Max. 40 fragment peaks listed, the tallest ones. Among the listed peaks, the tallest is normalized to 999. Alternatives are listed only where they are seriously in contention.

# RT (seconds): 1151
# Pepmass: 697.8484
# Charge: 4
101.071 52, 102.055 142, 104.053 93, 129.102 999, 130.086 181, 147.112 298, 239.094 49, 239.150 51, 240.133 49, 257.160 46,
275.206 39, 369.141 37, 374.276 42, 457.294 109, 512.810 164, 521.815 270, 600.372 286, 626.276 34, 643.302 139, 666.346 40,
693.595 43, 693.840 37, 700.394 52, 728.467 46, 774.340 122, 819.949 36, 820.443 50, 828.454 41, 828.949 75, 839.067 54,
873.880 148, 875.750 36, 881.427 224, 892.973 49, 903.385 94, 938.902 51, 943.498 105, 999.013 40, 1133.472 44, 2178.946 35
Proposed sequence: KQEEQMETEQQNKDEGKKPEVKK [99%]
Modified residues: none; Formula: C115H194N34O44S; Mass error: -2.3 ppm; Intensity explained: 92%; Cleavages seen: 14 of 22; Order taken from the database: K1-Q2, E3-Q5, N12-D14, G16-K17, P19-E20
What each peak is:
101.071,imm Q
102.055,imm E
104.053,imm M
129.102,y1-H2O+
130.086,y1-NH3+
147.112,y1+
239.150,b2-H2O+
240.133,b2-NH3+
257.160,b2+
275.206,y2+
374.276,y3+
457.294,y8++
512.810,y9-H2O++
521.815,y9++
600.372,y5+
626.276,b5-NH3+
643.302,b5+
693.595,p-NH3++++
693.840,p-NH3++++ isotope
700.394,y12++
728.467,y6+
774.340,b6+
819.949,y14-NH3++
828.454,y14++
828.949,y14++ isotope
873.880,b14++
881.427,b22+++
892.973,y15++
903.385,b7+
943.498,y16++
999.013,y17-H2O++
1133.472,b9+

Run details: The biological material was derived from Homo sapiens. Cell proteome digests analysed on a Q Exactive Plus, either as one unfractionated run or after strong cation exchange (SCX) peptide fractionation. Protease used: trypsin. The data were collected using HCD fragmentation.